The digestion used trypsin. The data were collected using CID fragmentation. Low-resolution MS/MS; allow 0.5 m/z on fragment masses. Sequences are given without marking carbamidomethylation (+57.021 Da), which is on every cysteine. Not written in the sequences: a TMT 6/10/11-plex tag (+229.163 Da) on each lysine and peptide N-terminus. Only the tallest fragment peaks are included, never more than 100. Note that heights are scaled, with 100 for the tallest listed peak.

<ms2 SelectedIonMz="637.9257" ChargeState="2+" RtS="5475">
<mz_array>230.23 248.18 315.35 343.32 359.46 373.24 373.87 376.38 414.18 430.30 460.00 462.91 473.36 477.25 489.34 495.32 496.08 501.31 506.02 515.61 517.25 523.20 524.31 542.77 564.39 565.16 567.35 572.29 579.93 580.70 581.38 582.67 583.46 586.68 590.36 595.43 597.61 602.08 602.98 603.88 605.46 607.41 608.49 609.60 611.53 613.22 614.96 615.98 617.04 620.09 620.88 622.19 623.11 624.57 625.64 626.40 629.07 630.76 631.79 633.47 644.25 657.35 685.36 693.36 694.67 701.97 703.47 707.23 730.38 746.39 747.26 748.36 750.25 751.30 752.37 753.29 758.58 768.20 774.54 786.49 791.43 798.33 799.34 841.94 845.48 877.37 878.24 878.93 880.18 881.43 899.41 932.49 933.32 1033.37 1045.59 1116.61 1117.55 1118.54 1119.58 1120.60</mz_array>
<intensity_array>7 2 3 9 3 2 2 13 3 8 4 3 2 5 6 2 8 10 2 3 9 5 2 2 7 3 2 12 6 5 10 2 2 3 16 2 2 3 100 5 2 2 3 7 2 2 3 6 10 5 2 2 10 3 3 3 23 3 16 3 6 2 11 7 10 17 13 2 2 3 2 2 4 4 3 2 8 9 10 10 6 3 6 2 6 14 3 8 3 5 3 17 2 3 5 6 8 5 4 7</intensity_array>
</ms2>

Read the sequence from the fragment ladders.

The uncharged mass of the precursor at m/z 637.9257 (2+) is 1273.837 Da.

y series, reading in from the C-terminus, initial value water plus a proton (19.018):
y1 376.38: +357.36 = K(+229.16)
y2 489.34: +112.96 = L/I
y3 590.36: +101.02 = T
y4 703.47: +113.11 = L/I
y5 774.54: +71.07 = A
y6 845.48: +70.94 = A
y7 932.49: +87.01 = S
Gap between the last y ion and the whole peptide (MH+): 342.35 = L/I with the terminal +229.16

b series | from N-terminus | start H+ (1.007):
b1 343.32: +342.31 = L/I with the terminal +229.16
b2 430.30: +86.98 = S
b3 501.31: +71.01 = A
b4 572.29: +70.98 = A
b5 685.36: +113.07 = L/I
b6 786.49: +101.13 = T
Difference between MH+ less water and the last b ion: 470.34 = perhaps K(+229.16) + L/I (order unknown)

With a calculated mass of 1273.838 Da, LSAAITLK is the matched peptide. Telling L from I takes more than these masses.

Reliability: secure, 99%
Interpreted peaks: y1 = 376.38; y2 = 489.34; y3 = 590.36; y4 = 703.47; y5 = 774.54; y6 = 845.48; y7 = 932.49; b1 = 343.32; b2 = 430.30; b3 = 501.31; b4 = 572.29; b5 = 685.36; b6 = 786.49; a3 = 473.36; parent-H2O²⁺ = 629.07; y7 13C = 933.32